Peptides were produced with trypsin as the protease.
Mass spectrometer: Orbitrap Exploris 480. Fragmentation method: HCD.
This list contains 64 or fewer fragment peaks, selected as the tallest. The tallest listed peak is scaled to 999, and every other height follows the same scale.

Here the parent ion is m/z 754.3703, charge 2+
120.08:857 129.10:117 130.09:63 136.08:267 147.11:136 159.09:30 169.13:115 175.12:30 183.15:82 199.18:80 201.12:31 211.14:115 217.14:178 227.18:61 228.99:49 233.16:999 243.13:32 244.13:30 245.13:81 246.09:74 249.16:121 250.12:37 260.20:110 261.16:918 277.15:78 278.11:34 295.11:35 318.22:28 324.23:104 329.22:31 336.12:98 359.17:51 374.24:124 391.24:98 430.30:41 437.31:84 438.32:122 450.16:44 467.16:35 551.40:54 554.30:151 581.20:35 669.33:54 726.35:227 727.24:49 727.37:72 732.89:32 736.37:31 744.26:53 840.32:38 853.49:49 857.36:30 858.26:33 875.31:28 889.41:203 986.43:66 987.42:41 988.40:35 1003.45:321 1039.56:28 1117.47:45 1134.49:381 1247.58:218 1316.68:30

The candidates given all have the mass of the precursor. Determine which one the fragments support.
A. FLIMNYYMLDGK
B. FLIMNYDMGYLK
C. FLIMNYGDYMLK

Chosen: C (FLIMNYGDYMLK). Matched b and y ion counts: 8 for A, 9 for B and 12 for C.

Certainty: confident
Fragment annotation: 233.16: a2, 261.16: b2, 120.08: imm(F), 1134.49: y9, 1003.45: y8, 136.08: imm(Y), 726.35: y6, 1247.58: y10, 889.41: y7, 217.14: internal IM-CO, 554.30: y4, 147.11: y1, 374.24: b3, 129.10: y1-H2O, 260.20: y2, 336.12: internal YGD, 391.24: y3, 245.13: internal IM, 199.18: internal LI-CO, 246.09: internal MN, 986.43: y8-NH3, 130.09: y1-NH3, 227.18: internal LI, 669.33: y5, 359.17: internal IMN, 1117.47: y9-NH3, 250.12: internal NY-CO, 467.16: internal GDYM, 295.11: internal YM, 278.11: internal NY